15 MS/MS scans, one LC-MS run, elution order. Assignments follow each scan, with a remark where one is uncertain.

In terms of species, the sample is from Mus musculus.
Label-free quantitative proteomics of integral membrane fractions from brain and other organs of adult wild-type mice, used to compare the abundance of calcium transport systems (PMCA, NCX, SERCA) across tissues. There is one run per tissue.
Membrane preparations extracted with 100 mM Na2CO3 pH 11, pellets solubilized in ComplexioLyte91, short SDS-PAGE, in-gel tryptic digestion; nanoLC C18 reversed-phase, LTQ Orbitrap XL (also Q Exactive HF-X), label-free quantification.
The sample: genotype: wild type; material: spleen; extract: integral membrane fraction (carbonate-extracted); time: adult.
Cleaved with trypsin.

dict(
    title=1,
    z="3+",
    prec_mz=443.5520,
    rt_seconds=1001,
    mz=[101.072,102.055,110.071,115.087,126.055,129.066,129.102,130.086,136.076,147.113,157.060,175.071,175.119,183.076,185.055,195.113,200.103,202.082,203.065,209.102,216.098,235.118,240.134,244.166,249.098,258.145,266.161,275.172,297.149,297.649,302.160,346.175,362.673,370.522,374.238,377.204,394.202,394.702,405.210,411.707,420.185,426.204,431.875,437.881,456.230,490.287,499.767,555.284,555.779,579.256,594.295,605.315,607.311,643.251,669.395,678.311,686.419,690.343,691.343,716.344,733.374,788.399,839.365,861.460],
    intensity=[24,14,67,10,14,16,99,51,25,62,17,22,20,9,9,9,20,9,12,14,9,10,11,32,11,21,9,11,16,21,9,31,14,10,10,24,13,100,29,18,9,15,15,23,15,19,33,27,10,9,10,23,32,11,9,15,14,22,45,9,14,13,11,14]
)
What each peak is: imm. Q 101.072; imm. E 102.055; imm. H 110.071; y(1)-18 129.102; y(1)-17 130.086; y(1) 147.113; a(2) 175.071; b(2)-18 185.055; b(2) 203.065; y(2)-18 258.145; b(6)(2+) 362.673; y(3) 377.204; y(10)(3+) 405.210; b(7)(2+) 420.185; precursor-17(3+) 437.881; y(4) 490.287; y(8)(2+) 499.767; y(9)-17(2+) 555.284; b(5)-17 579.256; y(5) 605.315; y(10)(2+) 607.311; y(6)-17 716.344; y(6) 733.374; b(7) 839.365; y(7) 861.460
Possible peptides:
* N(+0.98)SQHKQDLTEK, probability 95%

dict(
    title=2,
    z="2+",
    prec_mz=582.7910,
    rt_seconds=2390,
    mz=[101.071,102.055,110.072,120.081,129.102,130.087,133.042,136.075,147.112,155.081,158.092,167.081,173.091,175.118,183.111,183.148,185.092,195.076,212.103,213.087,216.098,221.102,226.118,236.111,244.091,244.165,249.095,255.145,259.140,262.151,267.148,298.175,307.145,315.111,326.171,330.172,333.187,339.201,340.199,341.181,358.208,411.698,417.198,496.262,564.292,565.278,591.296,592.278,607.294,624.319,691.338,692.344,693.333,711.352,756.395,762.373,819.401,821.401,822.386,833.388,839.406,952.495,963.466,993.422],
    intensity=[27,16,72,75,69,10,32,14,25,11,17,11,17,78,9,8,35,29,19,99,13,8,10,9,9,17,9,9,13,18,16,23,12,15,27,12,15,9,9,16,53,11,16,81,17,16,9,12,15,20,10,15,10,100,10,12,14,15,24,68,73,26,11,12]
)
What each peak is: imm. Q 101.071; imm. H 110.072; y(1)-17 158.092; y(1) 175.118; a(2) 185.092; b(2)-18 195.076; b(2) 213.087; QS internal 216.098; QP internal 226.118; y(2) 262.151; a(3) 298.175; b(3) 326.171; PLQ internal 339.201; y(7)-17(2+) 411.698; y(4) 496.262; y(5)-17 607.294; y(5) 624.319; y(6) 711.352; y(7)-18 821.401; y(7)-17 822.386; y(7) 839.406; y(8) 952.495
Possible peptides:
* (+27.99)-SPLQSQPHSR, probability 80%
* S(+27.99)PLQSQPHSR, probability 10%
The peaks do not settle the modification site.

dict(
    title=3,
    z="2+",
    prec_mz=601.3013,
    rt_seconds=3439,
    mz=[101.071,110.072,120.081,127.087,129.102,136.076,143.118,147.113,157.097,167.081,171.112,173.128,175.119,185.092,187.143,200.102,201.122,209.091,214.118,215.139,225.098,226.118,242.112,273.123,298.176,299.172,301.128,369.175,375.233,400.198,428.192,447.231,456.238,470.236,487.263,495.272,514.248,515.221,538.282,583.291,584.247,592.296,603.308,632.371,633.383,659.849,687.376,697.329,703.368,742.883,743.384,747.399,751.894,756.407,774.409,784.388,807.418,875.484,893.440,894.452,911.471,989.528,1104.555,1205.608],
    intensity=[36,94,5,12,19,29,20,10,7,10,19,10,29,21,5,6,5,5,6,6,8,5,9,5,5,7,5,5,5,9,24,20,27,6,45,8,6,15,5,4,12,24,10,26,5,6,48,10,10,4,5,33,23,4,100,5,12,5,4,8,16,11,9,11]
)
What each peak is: imm. H 110.072; imm. Y 136.076; SL-28 internal 173.128; y(1) 175.119; SL internal 201.122; HS internal 225.098; b(2)-18 273.123; SLP internal 298.176; YH internal 301.128; a(3) 400.198; b(3) 428.192; y(9)-18(2+) 447.231; y(9)(2+) 456.238; y(5)-17 470.236; y(5) 487.263; b(10)(2+) 514.248; b(4) 515.221; b(5)-18 584.247; precursor-18(2+) 592.296; y(7) 687.376; b(6)-18 697.329; y(8)-18 756.407; y(8) 774.409; y(9)-17 894.452; y(9) 911.471
Possible peptides:
* (+27.99)-VYHSSLPASGR, probability 90%

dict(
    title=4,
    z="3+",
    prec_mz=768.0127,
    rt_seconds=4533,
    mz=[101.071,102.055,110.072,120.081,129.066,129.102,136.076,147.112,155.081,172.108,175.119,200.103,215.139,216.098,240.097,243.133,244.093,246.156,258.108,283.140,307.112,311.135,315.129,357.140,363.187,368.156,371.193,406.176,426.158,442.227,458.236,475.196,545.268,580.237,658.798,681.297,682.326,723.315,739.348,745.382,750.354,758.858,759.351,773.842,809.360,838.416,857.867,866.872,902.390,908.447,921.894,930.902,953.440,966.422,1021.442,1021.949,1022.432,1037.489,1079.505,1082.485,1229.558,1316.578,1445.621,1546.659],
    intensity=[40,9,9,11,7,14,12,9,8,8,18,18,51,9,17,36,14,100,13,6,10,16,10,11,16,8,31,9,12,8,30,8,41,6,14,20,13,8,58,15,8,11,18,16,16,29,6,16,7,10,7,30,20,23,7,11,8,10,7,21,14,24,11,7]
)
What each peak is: imm. Q 101.071; imm. E 102.055; imm. H 110.072; imm. F 120.081; AG internal 129.066; QA-28 internal 172.108; y(1) 175.119; QA internal 200.103; a(2) 215.139; EQ-18 internal 240.097; b(2) 243.133; GAD internal 244.093; y(2) 246.156; EQ internal 258.108; AGAD internal 315.129; b(3) 371.193; b(4) 442.227; y(4) 458.236; y(5) 545.268; y(12)(2+) 658.798; y(6) 682.326; y(13)(2+) 723.315; y(7) 739.348; y(14)(2+) 773.842; y(15)(2+) 809.360; y(8) 838.416; y(16)-18(2+) 857.867; y(16)(2+) 866.872; y(17)(2+) 902.390; y(18)-18(2+) 921.894; y(18)(2+) 930.902; y(9) 953.440; y(19)(2+) 966.422; y(20)-18(2+) 1021.442; y(20)-17(2+) 1021.949; y(10) 1082.485; y(11) 1229.558; y(12) 1316.578; y(13) 1445.621; y(14) 1546.659
Possible peptides:
* LEQAGADATESFEDVGHSPDAR, probability 99%

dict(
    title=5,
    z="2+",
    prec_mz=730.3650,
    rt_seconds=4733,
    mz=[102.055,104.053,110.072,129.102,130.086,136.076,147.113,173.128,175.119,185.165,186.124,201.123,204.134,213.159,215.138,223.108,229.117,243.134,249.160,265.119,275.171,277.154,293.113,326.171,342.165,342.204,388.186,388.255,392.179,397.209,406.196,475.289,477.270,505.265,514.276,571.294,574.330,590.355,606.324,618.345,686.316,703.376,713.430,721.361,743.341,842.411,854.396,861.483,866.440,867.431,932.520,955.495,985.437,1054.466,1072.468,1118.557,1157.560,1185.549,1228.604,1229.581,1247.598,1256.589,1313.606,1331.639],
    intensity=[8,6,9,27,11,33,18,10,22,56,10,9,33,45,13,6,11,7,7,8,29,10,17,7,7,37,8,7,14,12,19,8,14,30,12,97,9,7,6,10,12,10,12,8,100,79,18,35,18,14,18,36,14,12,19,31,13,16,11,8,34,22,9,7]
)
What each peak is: none
Possible peptides: unassigned

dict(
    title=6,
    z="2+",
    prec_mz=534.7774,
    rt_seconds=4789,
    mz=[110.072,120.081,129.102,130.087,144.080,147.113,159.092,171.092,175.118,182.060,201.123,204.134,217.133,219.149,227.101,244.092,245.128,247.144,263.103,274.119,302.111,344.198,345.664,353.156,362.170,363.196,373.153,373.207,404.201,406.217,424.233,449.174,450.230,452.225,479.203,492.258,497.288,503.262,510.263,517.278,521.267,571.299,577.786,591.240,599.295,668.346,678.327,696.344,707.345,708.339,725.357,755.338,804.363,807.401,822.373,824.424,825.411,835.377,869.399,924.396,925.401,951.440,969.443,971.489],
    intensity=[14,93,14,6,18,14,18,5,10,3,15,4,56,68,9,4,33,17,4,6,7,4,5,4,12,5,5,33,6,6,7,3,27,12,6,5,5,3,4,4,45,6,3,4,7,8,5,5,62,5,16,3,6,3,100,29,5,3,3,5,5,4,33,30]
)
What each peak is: imm. H 110.072; imm. F 120.081; y(1)-18 129.102; y(1)-17 130.087; y(1) 147.113; a(2) 217.133; FV-28 internal 219.149; PE internal 227.101; b(2) 245.128; FV internal 247.144; b(3) 344.198; NTH internal 353.156; y(3) 373.207; y(7)-17(2+) 404.201; VNTH internal 452.225; y(4)-18 492.258; y(4) 510.263; a(6) 668.346; b(6)-18 678.327; b(6) 696.344; y(6)-18 707.345; y(6) 725.357; y(7)-17 807.401; y(7) 824.424; y(8) 971.489
Possible peptides:
* PFVNTHPEK, probability 99%

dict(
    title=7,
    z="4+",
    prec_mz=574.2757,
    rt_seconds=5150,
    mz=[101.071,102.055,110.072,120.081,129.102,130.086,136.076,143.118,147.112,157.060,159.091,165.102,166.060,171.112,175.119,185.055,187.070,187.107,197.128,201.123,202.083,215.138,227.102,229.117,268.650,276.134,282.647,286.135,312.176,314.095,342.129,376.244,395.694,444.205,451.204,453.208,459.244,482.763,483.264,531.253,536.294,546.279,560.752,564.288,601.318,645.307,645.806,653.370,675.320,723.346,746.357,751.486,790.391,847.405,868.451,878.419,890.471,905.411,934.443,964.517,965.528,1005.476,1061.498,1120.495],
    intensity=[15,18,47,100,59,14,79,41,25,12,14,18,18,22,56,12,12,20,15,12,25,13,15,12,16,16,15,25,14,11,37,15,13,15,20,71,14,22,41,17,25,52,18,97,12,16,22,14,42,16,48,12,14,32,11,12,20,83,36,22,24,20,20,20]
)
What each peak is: imm. E 102.055; imm. H 110.072; imm. F 120.081; GL-28 internal 143.118; b(1) 166.060; GL internal 171.112; y(1) 175.119; DA internal 187.070; LD-28 internal 201.123; PE internal 227.102; LD internal 229.117; b(4)(2+) 282.647; y(2) 312.176; PED internal 342.129; b(6)(2+) 395.694; b(7)-18(2+) 444.205; b(3) 451.204; b(7)(2+) 453.208; y(3) 459.244; b(9)(2+) 531.253; a(4) 536.294; y(4) 546.279; y(10)(2+) 560.752; b(4) 564.288; b(11)(2+) 645.307; y(12)(2+) 645.806; y(5) 675.320; y(6) 746.357; b(6) 790.391; y(7) 847.405; b(7) 905.411; y(8) 934.443; y(9) 1005.476; b(9) 1061.498; y(10) 1120.495
Possible peptides:
* (+27.99)-HRELPEDVGLDASTAESFHR, probability 80%

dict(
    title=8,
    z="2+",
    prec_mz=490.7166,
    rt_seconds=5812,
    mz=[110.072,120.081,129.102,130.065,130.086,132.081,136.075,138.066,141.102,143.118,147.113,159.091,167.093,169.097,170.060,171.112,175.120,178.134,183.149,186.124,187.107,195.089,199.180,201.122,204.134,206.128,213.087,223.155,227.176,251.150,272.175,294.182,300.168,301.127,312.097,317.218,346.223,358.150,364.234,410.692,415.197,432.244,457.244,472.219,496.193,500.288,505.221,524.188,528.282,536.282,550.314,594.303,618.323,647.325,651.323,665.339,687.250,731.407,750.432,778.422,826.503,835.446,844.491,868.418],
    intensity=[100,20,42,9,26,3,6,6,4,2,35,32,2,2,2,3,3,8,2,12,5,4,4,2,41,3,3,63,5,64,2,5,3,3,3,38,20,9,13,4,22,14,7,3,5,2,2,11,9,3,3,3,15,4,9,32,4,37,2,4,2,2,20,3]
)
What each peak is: imm. H 110.072; imm. F 120.081; y(1)-18 129.102; y(1)-17 130.086; imm. Y 136.075; y(1) 147.113; imm. W 159.091; y(2) 294.182; b(2)-18 312.097; GHY internal 358.150; y(6)-17(2+) 410.692; y(3) 457.244; a(4) 496.193; GHYF internal 505.221; b(4) 524.188; y(4) 594.303; y(5) 651.323; b(5) 687.250
Possible peptides:
* (+27.99)-DWGHYFK, probability 80%

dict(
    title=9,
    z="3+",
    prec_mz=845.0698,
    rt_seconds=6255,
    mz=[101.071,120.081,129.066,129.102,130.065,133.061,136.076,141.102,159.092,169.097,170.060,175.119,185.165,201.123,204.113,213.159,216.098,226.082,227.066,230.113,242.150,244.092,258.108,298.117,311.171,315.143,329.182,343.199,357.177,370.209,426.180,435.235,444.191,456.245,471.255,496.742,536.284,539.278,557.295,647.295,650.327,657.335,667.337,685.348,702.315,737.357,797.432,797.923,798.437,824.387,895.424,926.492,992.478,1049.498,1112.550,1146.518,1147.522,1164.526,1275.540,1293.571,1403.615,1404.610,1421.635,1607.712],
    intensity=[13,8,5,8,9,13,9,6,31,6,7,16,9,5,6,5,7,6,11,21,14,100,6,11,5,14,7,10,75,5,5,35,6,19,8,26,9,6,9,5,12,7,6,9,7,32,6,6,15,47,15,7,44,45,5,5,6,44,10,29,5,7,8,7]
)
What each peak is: imm. Q 101.071; imm. Y 136.076; PA-28 internal 141.102; imm. W 159.092; PA internal 169.097; y(1) 175.119; LV-28 internal 185.165; VT internal 201.123; LV internal 213.159; a(2) 216.098; b(2)-18 226.082; b(2)-17 227.066; TQ internal 230.113; QL internal 242.150; b(2) 244.092; QE internal 258.108; QW internal 315.143; a(3) 329.182; TQL internal 343.199; b(3) 357.177; QLQ internal 370.209; y(3) 435.235; b(4) 456.245; TQLQ internal 471.255; y(9)(2+) 496.742; y(4) 536.284; b(5)-18 539.278; b(5) 557.295; y(12)(2+) 647.295; y(5) 650.327; b(6)-18 667.337; b(6) 685.348; y(13)-18(2+) 702.315; y(6) 737.357; b(7) 798.437; y(7) 824.387; y(8) 895.424; b(8) 926.492; y(9) 992.478; y(10) 1049.498; y(11)-18 1146.518; y(11)-18 13C 1147.522; y(11) 1164.526; y(12) 1293.571; y(13)-18 1403.615; y(13)-17 1404.610; y(13) 1421.635; y(14) 1607.712
Possible peptides:
* DQLVTQLQWQEN(+0.98)GPASSNTPYR, probability 99%

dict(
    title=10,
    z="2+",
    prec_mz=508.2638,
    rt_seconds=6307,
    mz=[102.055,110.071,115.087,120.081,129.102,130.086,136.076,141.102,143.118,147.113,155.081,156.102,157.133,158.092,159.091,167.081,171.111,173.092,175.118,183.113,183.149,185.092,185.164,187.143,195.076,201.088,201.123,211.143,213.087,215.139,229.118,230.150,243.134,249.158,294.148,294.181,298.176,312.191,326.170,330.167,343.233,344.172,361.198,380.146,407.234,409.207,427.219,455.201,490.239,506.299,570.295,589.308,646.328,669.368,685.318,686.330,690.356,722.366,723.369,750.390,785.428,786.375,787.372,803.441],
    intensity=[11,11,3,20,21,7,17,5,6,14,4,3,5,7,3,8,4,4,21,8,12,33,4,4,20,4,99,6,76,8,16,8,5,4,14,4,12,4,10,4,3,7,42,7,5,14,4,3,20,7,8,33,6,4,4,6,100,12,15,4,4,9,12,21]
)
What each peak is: imm. E 102.055; y(1)-17 158.092; imm. W 159.091; y(1) 175.118; TV-18 internal 183.113; PI-28 internal 183.149; a(2) 185.092; IT-28 internal 187.143; b(2)-18 195.076; TV internal 201.123; PI internal 211.143; b(2) 213.087; IT internal 215.139; VE internal 229.118; PIT-18 internal 294.181; a(3) 298.176; PIT internal 312.191; b(3) 326.170; TVE internal 330.167; y(2)-17 344.172; y(2) 361.198; b(4)-18 409.207; b(4) 427.219; y(3) 490.239; y(4) 589.308; y(5) 690.356; y(6)-18 785.428; y(6) 803.441
Possible peptides:
* (+27.99)-SPITVEWR, probability 80%
* S(+27.99)PITVEWR, probability 5%
The peaks do not settle the modification site.

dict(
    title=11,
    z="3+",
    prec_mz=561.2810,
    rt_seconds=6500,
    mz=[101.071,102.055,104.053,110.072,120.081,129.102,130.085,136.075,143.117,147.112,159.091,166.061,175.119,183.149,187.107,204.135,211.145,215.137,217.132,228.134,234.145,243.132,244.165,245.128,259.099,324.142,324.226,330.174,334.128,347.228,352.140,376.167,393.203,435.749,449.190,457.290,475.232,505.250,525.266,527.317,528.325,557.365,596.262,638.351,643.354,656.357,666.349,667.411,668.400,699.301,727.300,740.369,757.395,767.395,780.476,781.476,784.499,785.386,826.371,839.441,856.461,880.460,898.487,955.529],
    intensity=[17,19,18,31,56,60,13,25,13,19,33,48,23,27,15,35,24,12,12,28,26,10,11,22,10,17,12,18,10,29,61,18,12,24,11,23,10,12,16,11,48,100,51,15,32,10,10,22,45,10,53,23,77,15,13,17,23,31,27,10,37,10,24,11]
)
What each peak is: imm. M 104.053; imm. H 110.072; imm. F 120.081; y(1)-18 129.102; y(1)-17 130.085; y(1) 147.112; imm. W 159.091; b(1) 166.061; PF-28 internal 217.132; y(2) 244.165; PF internal 245.128; a(2) 324.142; b(2)-18 334.128; b(2) 352.140; PFM internal 376.167; b(3) 449.190; y(4) 457.290; y(5) 528.325; b(4) 596.262; y(6) 643.354; a(5) 699.301; b(5) 727.300; y(7)-17 740.369; y(7) 757.395; b(6) 826.371; y(8)-17 839.441; y(8) 856.461; y(9) 955.529
Possible peptides:
* (+27.99)-HWPFMVVNDAGRPK, probability 90%

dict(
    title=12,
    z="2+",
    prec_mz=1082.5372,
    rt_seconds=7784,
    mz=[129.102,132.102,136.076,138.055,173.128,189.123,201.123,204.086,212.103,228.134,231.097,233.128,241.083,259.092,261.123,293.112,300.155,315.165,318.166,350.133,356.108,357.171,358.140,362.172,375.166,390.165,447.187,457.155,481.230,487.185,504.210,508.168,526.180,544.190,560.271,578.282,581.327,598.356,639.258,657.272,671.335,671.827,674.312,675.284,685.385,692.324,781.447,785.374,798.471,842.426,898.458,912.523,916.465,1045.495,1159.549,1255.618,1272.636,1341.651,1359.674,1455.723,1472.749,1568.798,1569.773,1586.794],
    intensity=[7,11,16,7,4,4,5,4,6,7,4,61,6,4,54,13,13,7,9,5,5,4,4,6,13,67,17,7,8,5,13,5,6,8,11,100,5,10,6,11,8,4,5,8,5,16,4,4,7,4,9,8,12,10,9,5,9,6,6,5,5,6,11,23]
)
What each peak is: y(1) 132.102; imm. Y 136.076; SL-28 internal 173.128; y(2) 189.123; SL internal 201.123; NP internal 212.103; NL internal 228.134; a(2) 231.097; PY-28 internal 233.128; b(2)-18 241.083; b(2) 259.092; PY internal 261.123; YE internal 293.112; y(3)-18 300.155; NLS internal 315.165; y(3) 318.166; YEG internal 350.133; b(3)-18 356.108; NPY internal 375.166; PYE internal 390.165; PYEG internal 447.187; b(4)-18 457.155; y(4) 481.230; NPYE internal 504.210; b(5)-18 544.190; y(5)-18 560.271; y(5) 578.282; b(6)-18 657.272; b(12)-18(2+) 671.335; b(12)-17(2+) 671.827; y(6)-18 674.312; b(6) 675.284; y(6) 692.324; b(7)-18 785.374; b(15)(2+) 842.426; b(8)-18 898.458; b(8) 916.465; b(10) 1159.549; b(11)-17 1255.618; b(11) 1272.636; b(12)-18 1341.651; b(12) 1359.674; b(13)-17 1455.723; b(13) 1472.749; b(14)-17 1569.773; b(14) 1586.794
Possible peptides:
* EEDTSLKLENLSLNPYEGL, probability 99%

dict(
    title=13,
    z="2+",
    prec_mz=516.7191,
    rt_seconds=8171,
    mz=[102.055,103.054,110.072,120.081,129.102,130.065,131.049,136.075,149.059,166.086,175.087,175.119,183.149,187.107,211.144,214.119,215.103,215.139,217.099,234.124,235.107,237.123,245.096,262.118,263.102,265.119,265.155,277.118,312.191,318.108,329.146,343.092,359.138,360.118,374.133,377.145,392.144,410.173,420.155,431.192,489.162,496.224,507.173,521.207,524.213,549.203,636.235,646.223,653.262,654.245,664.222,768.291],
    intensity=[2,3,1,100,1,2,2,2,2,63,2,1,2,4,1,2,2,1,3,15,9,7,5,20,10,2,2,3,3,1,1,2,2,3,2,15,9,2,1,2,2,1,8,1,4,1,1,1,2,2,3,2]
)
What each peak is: imm. E 102.055; imm. F 120.081; y(1) 166.086; DV-28 internal 187.107; DV internal 215.103; a(2) 234.124; FD-28 internal 235.107; b(2) 262.118; FD internal 263.102; y(2) 265.155; FE internal 277.118; b(3)-18 359.138; b(3)-17 360.118; DFE-18 internal 374.133; b(3) 377.145; DFE internal 392.144; FDF internal 410.173; DFED internal 507.173; b(4) 524.213; b(5)-17 636.235; b(5) 653.262
Possible peptides:
* NFDFEDVF, probability 99%

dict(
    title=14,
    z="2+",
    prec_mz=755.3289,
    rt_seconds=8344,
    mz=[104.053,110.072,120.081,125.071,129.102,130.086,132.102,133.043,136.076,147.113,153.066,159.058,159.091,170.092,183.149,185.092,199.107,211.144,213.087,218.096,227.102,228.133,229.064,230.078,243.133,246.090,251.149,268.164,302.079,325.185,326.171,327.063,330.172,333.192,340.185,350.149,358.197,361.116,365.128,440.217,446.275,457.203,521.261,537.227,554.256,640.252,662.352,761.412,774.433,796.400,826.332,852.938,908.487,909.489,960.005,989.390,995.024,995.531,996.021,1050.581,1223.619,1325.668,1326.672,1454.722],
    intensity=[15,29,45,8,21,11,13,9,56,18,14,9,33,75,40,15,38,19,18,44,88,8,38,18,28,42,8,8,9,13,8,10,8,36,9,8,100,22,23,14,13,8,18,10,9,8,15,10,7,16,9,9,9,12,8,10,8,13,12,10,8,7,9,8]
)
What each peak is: imm. F 120.081; y(1) 132.102; imm. C(cam) 133.043; imm. Y 136.076; imm. W 159.091; y(2)-18 243.133; y(3)-18 340.185; y(3) 358.197; b(3) 365.128; y(4) 521.261; b(5) 640.252; b(6) 826.332; b(7) 989.390
Possible peptides:
* FGC(+57.02)FQWYYPEL, probability 99%

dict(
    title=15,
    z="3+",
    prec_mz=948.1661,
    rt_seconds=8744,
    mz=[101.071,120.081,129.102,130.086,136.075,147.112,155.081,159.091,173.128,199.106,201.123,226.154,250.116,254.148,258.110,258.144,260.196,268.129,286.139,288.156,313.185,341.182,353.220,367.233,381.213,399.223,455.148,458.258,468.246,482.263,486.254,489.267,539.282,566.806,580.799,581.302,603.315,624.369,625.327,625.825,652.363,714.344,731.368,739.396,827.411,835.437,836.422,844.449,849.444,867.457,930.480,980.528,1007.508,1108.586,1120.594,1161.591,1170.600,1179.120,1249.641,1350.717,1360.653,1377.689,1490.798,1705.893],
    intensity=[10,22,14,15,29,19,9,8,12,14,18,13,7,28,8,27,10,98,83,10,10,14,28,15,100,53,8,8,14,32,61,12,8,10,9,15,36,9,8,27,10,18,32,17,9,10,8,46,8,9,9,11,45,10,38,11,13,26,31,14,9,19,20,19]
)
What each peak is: imm. Q 101.071; y(1)-18 129.102; y(1)-17 130.086; imm. Y 136.075; y(1) 147.112; PG internal 155.081; SL-28 internal 173.128; b(2) 199.106; SL internal 201.123; PGV internal 254.148; QE internal 258.110; a(3) 258.144; y(2) 260.196; b(3)-18 268.129; b(3) 286.139; SLS internal 288.156; SPGV internal 341.182; PGVL internal 367.233; b(4)-18 381.213; b(4) 399.223; a(5) 458.258; b(5)-18 468.246; PGVLD internal 482.263; b(5) 486.254; y(4) 489.267; PGVLDG internal 539.282; y(5) 603.315; y(10)(2+) 625.327; y(6)-17 714.344; y(6) 731.368; b(8) 739.396; y(7) 844.449; y(8) 1007.508; y(9) 1120.594; y(21)-17(2+) 1170.600; y(21)(2+) 1179.120; y(10) 1249.641; y(11)-17 1360.653; y(11) 1377.689; y(12) 1490.798
Possible peptides:
* (+27.99)-LGSLSPGVLDGLSQLQELYLQNNDLK, probability 90%